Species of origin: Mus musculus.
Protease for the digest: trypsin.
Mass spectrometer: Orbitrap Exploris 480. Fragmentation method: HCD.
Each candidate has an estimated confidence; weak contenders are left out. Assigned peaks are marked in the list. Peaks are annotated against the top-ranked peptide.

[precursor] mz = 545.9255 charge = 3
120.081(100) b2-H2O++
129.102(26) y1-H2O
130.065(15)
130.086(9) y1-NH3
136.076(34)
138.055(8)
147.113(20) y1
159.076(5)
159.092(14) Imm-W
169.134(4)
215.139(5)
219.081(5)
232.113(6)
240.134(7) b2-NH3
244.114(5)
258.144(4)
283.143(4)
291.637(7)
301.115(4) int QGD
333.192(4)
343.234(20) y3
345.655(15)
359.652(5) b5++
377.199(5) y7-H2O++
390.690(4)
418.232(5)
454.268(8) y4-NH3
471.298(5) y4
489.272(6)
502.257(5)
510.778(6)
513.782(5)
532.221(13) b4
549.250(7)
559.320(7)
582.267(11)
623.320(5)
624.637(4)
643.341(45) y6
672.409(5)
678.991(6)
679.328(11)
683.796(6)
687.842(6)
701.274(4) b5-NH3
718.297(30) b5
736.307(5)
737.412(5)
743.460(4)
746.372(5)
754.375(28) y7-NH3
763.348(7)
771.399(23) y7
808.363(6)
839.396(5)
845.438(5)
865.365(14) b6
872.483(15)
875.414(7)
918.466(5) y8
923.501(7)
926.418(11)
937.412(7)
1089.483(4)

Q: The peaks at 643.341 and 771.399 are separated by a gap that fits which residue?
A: The peaks are 128.058 apart, matching glutamine (Q) with residue mass 128.059.

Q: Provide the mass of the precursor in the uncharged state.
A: 1634.755 Da = 3 × (m/z − 1.00728).

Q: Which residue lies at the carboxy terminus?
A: Lysine, K.

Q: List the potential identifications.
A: KQC[+57.0215]DWFQGDQPVK, firm